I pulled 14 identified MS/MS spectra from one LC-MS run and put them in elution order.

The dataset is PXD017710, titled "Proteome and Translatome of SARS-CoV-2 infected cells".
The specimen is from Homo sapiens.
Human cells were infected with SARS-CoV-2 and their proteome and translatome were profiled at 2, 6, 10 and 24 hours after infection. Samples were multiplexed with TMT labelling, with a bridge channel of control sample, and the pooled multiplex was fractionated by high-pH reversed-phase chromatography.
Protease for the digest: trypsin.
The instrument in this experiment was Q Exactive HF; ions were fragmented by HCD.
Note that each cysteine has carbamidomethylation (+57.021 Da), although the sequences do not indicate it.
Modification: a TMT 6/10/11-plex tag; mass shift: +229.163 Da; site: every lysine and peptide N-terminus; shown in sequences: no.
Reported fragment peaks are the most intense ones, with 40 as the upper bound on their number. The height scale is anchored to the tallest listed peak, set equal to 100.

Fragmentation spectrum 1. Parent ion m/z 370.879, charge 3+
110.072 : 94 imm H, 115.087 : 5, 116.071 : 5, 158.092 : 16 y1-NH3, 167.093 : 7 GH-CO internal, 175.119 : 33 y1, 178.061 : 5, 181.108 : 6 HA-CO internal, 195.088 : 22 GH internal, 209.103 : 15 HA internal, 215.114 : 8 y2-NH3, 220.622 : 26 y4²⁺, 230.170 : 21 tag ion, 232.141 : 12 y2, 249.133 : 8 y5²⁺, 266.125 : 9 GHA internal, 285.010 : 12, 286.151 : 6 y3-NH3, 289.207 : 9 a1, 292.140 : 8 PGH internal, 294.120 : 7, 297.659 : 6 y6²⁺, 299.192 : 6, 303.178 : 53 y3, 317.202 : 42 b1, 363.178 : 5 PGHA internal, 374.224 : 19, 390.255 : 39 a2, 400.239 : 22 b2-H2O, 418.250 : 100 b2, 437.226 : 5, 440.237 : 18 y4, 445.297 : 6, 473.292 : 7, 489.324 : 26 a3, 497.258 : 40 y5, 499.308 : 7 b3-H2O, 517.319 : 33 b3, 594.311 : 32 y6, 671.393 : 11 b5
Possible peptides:
* STVPGHAGR (near certain, 99%)
Formula: C44[13C]4H80N15[15N]O14 | Matched intensity: 91% | Cleavages seen: 8 of 8 | Organism: Homo sapiens | Neutral mass: 1109.615 Da | Order taken from the database: none

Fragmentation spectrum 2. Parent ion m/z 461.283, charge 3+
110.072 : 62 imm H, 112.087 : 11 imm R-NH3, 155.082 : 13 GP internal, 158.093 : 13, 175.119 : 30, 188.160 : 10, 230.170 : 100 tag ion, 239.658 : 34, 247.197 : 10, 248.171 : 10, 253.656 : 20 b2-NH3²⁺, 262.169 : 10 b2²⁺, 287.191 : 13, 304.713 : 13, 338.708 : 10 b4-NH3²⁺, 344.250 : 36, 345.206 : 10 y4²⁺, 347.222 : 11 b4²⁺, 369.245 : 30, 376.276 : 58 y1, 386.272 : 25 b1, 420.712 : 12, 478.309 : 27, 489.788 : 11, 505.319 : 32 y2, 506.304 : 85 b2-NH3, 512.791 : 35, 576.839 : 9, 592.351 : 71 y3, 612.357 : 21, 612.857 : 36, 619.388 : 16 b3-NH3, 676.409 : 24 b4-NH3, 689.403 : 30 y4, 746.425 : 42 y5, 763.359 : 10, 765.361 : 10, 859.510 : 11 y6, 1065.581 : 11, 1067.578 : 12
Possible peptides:
* RHLGPSEK (near certain, 99%)
Formula: C55[13C]8H106N16[15N]2O16 | Matched intensity: 62% | Cleavages seen: 7 of 7 | Organism: Homo sapiens | Neutral mass: 1380.827 Da | Order taken from the database: none

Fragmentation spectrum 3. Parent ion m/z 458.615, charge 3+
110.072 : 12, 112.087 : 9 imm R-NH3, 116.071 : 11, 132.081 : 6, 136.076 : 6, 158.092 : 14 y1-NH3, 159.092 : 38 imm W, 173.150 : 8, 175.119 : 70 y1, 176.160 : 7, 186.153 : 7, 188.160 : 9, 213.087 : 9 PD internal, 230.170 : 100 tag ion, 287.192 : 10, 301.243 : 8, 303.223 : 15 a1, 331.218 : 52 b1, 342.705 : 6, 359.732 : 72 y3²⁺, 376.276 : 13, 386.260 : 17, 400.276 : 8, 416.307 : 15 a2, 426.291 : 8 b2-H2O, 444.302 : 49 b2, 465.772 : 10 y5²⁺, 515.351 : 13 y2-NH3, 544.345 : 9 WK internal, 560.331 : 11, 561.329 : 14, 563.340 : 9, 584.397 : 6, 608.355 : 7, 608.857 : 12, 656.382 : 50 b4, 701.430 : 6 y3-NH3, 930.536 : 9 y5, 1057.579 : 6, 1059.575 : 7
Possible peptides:
* TLPDWKR (near certain, 98%)
Formula: C58[13C]8H106N14[15N]2O15 | Matched intensity: 73% | Cleavages seen: 4 of 6 | Organism: Homo sapiens | Neutral mass: 1372.823 Da | Order taken from the database: P3-D4, W5-K6

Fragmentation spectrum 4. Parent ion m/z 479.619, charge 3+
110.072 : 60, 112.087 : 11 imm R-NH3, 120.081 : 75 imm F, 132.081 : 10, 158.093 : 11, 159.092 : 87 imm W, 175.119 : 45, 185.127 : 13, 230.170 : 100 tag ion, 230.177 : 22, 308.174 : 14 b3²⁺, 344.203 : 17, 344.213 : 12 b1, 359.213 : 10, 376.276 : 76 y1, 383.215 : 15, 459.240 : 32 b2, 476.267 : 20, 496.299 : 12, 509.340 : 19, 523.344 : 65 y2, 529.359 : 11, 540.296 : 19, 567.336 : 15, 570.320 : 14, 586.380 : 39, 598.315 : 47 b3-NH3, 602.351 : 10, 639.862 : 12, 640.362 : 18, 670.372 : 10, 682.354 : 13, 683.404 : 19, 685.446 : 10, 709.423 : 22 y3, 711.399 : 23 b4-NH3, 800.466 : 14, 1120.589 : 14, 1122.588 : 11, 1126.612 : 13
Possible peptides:
* NDRLWFK (near certain, 99%)
Formula: C62[13C]8H107N15[15N]2O15 | Matched intensity: 53% | Cleavages seen: 6 of 6 | Organism: Homo sapiens | Neutral mass: 1435.835 Da | Order taken from the database: none

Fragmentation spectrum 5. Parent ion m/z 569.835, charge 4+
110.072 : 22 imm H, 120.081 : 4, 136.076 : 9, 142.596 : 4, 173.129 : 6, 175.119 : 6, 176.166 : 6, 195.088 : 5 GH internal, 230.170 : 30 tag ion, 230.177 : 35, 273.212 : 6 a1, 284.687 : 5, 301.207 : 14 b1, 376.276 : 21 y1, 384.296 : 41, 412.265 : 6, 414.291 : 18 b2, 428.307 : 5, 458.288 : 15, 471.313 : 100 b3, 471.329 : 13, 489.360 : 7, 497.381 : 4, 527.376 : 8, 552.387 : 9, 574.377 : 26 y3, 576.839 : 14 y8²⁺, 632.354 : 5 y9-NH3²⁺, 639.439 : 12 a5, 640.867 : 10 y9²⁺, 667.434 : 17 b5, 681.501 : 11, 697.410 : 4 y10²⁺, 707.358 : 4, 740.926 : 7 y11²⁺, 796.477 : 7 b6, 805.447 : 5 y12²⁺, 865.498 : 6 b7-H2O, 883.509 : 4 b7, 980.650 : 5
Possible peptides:
* ALGPVESLQGHLRDPTK (near certain, 99%)
Formula: C95[13C]8H172N26[15N]2O29 | Matched intensity: 62% | Cleavages seen: 10 of 16 | Organism: Homo sapiens | Neutral mass: 2275.311 Da | Order taken from the database: P4-V5, G10-D14, P15-T16

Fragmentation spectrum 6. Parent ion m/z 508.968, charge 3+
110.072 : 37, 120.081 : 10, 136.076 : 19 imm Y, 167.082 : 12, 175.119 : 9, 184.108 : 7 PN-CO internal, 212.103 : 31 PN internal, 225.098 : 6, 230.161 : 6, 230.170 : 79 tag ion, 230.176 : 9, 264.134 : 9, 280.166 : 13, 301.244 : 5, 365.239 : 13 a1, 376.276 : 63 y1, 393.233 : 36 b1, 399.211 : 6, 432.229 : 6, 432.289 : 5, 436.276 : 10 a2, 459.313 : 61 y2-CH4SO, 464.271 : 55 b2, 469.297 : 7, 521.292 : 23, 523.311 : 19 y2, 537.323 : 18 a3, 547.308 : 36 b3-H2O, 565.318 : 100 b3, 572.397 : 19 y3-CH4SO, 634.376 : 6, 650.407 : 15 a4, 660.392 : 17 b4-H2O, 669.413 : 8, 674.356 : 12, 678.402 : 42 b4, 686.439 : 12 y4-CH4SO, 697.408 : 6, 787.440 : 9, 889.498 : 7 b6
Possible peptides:
* YATLPNIM[Oxidation]K (near certain, 99%)
Formula: C64[13C]8H119N13[15N]2O18S | Matched intensity: 76% | Cleavages seen: 7 of 8 | Organism: Homo sapiens | Neutral mass: 1523.882 Da | Order taken from the database: P5-N6

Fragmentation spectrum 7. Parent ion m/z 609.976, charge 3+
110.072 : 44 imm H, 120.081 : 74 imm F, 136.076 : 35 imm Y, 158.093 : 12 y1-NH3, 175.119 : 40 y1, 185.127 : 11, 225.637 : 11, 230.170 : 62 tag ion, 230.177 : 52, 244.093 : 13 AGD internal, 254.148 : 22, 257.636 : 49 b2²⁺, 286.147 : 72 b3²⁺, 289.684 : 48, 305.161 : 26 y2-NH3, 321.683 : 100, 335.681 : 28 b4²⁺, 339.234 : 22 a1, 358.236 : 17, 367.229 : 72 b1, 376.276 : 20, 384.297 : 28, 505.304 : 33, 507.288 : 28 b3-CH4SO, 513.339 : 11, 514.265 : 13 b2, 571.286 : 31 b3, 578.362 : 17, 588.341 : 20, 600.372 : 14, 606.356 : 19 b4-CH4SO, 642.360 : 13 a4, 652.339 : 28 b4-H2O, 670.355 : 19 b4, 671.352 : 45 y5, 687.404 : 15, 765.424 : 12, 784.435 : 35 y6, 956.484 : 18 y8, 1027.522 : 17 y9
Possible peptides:
* HM[Oxidation]GVMAGDIYSVFR (near certain, 99%)
Formula: C78[13C]4H127N20[15N]O22S2 | Matched intensity: 65% | Cleavages seen: 9 of 13 | Organism: Homo sapiens | Neutral mass: 1826.906 Da | Order taken from the database: G7-D8, Y10-F13

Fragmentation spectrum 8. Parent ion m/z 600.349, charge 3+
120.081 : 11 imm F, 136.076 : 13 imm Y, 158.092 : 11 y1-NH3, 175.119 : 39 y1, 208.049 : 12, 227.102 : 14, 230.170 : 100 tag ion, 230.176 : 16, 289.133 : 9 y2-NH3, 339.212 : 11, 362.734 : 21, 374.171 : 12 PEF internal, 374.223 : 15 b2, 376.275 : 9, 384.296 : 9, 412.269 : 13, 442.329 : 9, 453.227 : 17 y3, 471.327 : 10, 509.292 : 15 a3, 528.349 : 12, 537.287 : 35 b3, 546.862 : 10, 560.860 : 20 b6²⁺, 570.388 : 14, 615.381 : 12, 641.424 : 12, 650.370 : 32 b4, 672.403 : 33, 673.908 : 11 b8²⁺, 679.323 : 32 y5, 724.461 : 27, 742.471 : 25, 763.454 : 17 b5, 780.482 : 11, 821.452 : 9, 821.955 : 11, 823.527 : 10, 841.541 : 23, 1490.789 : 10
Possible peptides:
* SGYLLKPEFMR (near certain, 99%)
Formula: C78[13C]8H137N17[15N]2O20S | Matched intensity: 53% | Cleavages seen: 7 of 10 | Organism: Homo sapiens | Neutral mass: 1798.025 Da | Order taken from the database: S1-G2, P7-E8, F9-M10

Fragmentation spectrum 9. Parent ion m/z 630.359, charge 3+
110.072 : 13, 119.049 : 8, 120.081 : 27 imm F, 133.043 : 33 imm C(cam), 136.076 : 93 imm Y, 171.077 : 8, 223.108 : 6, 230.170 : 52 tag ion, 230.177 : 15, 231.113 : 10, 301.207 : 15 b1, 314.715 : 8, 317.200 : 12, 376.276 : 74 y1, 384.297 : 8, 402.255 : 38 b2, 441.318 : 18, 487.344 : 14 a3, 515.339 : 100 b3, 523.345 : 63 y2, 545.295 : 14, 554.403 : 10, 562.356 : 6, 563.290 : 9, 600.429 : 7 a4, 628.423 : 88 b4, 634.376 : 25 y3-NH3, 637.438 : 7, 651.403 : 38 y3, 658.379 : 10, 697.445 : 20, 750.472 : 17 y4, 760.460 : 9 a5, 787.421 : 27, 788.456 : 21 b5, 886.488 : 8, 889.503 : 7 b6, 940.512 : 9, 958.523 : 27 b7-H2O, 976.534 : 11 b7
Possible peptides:
* ATILCTSYVQFK (near certain, 99%)
Formula: C81[13C]8H143N17[15N]2O23S | Matched intensity: 77% | Cleavages seen: 11 of 11 | Organism: Homo sapiens | Neutral mass: 1888.055 Da | Order taken from the database: none

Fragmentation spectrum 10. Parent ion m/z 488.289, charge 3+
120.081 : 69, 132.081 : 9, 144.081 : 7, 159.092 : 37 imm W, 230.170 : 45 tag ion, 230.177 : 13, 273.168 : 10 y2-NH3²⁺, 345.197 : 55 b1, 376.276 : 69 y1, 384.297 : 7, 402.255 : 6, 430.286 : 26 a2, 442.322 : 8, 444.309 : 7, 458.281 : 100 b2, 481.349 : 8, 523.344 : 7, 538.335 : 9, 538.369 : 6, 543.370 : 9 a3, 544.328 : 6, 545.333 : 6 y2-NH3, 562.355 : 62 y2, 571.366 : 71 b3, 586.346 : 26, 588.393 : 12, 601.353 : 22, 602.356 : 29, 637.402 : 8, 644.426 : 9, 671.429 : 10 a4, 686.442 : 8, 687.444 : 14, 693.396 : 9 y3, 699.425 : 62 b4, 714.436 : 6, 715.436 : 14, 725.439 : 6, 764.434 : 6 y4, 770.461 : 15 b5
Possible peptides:
* DLLQAMWK (near certain, 99%)
Formula: C62[13C]8H113N13[15N]2O16S | Matched intensity: 65% | Cleavages seen: 7 of 7 | Organism: Homo sapiens | Neutral mass: 1461.845 Da | Order taken from the database: none

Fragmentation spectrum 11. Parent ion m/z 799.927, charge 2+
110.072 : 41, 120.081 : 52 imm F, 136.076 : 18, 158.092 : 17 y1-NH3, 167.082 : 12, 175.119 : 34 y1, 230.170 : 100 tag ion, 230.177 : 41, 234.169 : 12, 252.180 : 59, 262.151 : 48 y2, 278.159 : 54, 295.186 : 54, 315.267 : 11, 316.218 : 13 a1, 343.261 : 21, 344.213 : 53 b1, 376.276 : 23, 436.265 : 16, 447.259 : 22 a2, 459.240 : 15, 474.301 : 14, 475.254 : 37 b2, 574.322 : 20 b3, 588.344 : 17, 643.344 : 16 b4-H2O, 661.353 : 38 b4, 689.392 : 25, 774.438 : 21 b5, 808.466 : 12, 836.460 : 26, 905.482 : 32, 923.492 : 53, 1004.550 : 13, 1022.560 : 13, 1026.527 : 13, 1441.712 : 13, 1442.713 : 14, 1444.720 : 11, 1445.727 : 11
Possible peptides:
* NMVSILSSFESR (near certain, 99%)
Formula: C66[13C]4H116N17[15N]O22S | Matched intensity: 42% | Cleavages seen: 7 of 11 | Organism: Homo sapiens | Neutral mass: 1597.839 Da | Order taken from the database: L6-E10

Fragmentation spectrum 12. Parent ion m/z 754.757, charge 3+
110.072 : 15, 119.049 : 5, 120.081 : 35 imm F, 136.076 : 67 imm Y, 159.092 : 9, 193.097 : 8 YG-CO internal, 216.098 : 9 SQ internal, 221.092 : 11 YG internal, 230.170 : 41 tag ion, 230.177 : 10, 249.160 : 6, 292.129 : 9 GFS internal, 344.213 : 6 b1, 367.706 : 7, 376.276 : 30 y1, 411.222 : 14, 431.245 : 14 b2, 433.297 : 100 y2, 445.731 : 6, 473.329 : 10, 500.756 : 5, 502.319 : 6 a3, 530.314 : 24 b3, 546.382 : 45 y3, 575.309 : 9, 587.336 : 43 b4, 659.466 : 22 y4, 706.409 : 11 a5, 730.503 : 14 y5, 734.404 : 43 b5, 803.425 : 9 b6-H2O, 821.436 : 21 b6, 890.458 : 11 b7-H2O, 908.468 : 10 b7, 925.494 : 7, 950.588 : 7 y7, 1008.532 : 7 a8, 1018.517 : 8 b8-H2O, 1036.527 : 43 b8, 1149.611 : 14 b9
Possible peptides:
* NSVGFSSQLYGYALLGK (near certain, 99%)
Formula: C99[13C]8H166N22[15N]2O29 | Matched intensity: 87% | Cleavages seen: 15 of 16 | Organism: Homo sapiens | Neutral mass: 2261.249 Da | Order taken from the database: G11-Y12

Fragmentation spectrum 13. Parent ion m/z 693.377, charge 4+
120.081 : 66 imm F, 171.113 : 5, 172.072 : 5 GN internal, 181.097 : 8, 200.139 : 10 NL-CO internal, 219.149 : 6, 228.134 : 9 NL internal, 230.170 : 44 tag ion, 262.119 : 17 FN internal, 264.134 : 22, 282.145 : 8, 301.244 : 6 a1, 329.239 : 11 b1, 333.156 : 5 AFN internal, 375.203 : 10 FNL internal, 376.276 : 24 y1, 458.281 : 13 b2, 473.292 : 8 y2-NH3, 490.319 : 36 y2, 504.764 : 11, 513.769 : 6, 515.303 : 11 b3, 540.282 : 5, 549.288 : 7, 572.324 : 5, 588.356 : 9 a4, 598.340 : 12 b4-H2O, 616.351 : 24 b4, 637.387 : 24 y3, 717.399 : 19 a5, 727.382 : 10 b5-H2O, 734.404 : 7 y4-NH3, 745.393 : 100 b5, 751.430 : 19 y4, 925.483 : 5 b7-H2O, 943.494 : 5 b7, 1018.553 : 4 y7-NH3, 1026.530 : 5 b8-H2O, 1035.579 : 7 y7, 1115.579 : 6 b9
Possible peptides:
* VEGTEPTTAFNLFVGNLNFNK (near certain, 99%)
Formula: C121[13C]8H198N28[15N]2O37 | Matched intensity: 86% | Cleavages seen: 12 of 20 | Organism: Homo sapiens | Neutral mass: 2769.479 Da | Order taken from the database: P6-T7, T8-A9, F10-V14, G15-L17

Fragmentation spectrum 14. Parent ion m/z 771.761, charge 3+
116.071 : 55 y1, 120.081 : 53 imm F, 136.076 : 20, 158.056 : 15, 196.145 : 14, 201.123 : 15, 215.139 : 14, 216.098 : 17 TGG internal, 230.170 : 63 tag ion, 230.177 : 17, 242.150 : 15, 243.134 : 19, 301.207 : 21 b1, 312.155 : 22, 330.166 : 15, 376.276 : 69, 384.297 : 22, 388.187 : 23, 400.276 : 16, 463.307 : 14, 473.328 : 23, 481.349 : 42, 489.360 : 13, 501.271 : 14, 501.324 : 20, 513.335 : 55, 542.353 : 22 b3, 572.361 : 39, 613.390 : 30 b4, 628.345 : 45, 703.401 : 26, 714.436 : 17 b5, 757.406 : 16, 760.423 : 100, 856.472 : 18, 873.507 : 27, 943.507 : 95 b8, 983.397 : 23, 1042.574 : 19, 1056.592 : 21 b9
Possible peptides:
* ALQATGGDIQAALELIFAGGAP (very likely, 90%)
Formula: C101[13C]4H170N25[15N]O32 | Matched intensity: 33% | Cleavages seen: 7 of 21 | Organism: Homo sapiens | Neutral mass: 2312.261 Da | Order taken from the database: L2-Q3, G6-D8, Q10-A21